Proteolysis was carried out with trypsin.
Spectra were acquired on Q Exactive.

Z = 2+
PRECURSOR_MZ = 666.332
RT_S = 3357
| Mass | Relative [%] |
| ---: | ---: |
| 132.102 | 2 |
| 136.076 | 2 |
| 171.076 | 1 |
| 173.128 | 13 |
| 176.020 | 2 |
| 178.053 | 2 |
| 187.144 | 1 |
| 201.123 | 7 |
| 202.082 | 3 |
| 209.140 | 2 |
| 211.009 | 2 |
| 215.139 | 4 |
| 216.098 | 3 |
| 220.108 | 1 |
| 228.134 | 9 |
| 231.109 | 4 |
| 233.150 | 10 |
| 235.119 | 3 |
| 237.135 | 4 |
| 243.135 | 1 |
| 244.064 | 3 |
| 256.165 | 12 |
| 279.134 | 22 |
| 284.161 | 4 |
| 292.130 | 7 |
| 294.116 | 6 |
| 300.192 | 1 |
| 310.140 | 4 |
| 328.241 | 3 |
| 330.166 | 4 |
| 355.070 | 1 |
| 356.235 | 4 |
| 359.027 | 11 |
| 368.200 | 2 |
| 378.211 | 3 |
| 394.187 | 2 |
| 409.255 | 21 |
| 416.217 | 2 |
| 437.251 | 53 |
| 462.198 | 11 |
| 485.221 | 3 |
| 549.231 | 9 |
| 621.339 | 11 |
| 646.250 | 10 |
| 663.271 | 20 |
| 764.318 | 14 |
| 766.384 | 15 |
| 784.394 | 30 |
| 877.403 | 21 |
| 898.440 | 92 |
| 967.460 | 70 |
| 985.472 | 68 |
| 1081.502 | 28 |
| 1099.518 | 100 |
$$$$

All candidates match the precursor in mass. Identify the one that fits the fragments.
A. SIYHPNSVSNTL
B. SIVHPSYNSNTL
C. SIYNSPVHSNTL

Option B: SIVHPSYNSNTL. Ion matches (b and y): 6 for A, 10 for B and 6 for C.

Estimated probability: 0.99
Peak annotations:
132.102 y(1)
136.076 Imm-Y
173.128 a(2)
201.123 b(2)
202.082 int NS
209.140 int VH-CO
215.139 y(2)-H2O
216.098 int NT
233.150 y(2)
235.119 int HP
237.135 int VH
300.192 b(3)
330.166 y(3)-NH3
409.255 a(4)
416.217 y(4)-H2O
437.251 b(4)
462.198 int PSYN
549.231 int PSYNS
621.339 b(6)
663.271 int PSYNSN
766.384 b(7)-H2O
784.394 b(7)
877.403 y(8)-H2O
898.440 b(8)
967.460 b(9)-H2O
985.472 b(9)
1081.502 b(10)-H2O
1099.518 b(10)